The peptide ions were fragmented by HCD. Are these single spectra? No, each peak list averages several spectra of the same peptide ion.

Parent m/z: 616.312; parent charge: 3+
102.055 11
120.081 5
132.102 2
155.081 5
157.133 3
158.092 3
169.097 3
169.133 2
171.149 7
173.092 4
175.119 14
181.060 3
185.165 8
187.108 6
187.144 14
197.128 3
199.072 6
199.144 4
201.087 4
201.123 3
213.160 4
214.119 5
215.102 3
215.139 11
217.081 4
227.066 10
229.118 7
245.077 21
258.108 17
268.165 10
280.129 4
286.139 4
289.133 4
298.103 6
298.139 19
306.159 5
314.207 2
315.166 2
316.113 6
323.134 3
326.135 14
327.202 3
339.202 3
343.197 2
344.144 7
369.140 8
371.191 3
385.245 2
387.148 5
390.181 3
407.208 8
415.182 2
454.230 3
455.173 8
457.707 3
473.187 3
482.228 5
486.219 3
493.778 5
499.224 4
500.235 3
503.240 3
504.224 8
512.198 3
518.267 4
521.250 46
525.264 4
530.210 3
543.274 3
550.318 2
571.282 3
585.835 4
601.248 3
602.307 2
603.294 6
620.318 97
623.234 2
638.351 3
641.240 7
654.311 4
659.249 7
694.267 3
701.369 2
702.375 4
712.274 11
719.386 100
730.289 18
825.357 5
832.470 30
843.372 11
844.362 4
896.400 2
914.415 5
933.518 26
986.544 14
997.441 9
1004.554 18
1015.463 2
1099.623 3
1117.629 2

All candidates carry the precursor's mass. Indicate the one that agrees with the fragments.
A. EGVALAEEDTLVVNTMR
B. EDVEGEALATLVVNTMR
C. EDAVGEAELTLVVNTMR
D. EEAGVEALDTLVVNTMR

Answer: B

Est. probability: 0.99
Labelled peaks:
719.386  y(6)
620.318  y(5)
521.250  y(4)
832.470  y(7)
933.518  y(8)
245.077  b(2)
730.289  b(7)
1004.554  y(9)
258.108  int GEA
326.135  b(3)-H2O
187.144  int TL-CO
175.119  y(1)
986.544  y(9)-H2O
215.139  int TL
843.372  b(8)
102.055  a(1)
712.274  b(7)-H2O
227.066  b(2)-H2O
997.441  b(10)-H2O
407.208  y(3)
185.165  int LV-CO
455.173  b(4)-H2O
504.224  y(4)-NH3
229.118  int VE
171.149  int VV-CO
641.240  b(6)-H2O
344.144  b(3)
659.249  b(6)
603.294  y(5)-NH3
316.113  int EGE
298.103  int EGE-H2O
187.108  int DV-CO
306.159  y(2)
493.778  y(9)-H2O(2+)
214.119  int VN
914.415  b(9)
825.357  b(8)-H2O
387.148  int EGEA
155.081  int AT-H2O
199.144  int VV
217.081  a(2)
289.133  y(2)-NH3
213.160  int LV
585.835  y(11)-H2O(2+)
286.139  int VEG
201.087  int EA
173.092  int AT
844.362  b(8) iso1
390.181  y(3)-NH3
473.187  b(4)
1099.623  y(10)-H2O
215.102  int DV
201.123  int VE-CO
512.198  b(5)-H2O
371.191  int GEAL
158.092  y(1)-NH3
197.128  int TL-H2O
503.240  y(4)-H2O
530.210  b(5)
314.207  int TLV
1117.629  y(10)
415.182  int VEGE
896.400  b(9)-H2O
602.307  y(5)-H2O
550.318  y(10)-H2O(2+)
1015.463  b(10)
701.369  y(6)-H2O
385.245  int ATLV
315.166  int VNT